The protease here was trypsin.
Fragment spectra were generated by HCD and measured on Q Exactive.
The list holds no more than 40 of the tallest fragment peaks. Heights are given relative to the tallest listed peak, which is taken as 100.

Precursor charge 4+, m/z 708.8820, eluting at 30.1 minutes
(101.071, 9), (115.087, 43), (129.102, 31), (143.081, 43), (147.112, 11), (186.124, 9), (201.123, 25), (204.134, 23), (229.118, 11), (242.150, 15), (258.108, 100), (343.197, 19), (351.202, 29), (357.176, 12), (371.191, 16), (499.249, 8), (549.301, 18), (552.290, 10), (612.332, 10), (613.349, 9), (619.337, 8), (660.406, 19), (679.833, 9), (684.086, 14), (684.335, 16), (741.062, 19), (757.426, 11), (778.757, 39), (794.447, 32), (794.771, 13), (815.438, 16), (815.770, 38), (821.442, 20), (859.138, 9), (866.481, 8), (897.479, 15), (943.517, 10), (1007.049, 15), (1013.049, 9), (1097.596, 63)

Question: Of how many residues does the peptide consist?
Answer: A total of 26 residues.

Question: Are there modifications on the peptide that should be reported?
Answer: Yes. To be listed: oxidation on M8.

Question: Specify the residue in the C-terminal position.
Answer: K, that is, lysine.

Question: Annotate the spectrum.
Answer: 101.071 imm(Q), 115.087 a_2, 129.102 y_1-H2O, 143.081 b_2, 147.112 y_1, 186.124 y_2-H2O, 201.123 int. DL-CO, 204.134 y_2, 229.118 int. DL, 242.150 int. LQ, 258.108 b_3, 343.197 a_4, 351.202 y_3, 357.176 int. DLQ, 371.191 b_4, 499.249 b_5, 549.301 y_11++, 612.332 b_6, 613.349 y_12++, 660.406 y_6, 741.062 y_20+++, 778.757 y_21+++, 794.447 y_15++, 821.442 y_22+++, 859.138 y_23+++, 897.479 y_24+++, 943.517 y_9, 1097.596 y_11

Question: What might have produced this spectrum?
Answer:
1) AADLQLEM[Oxidation]TQKPHKKPGPGEPLVFGK (prob. 99%)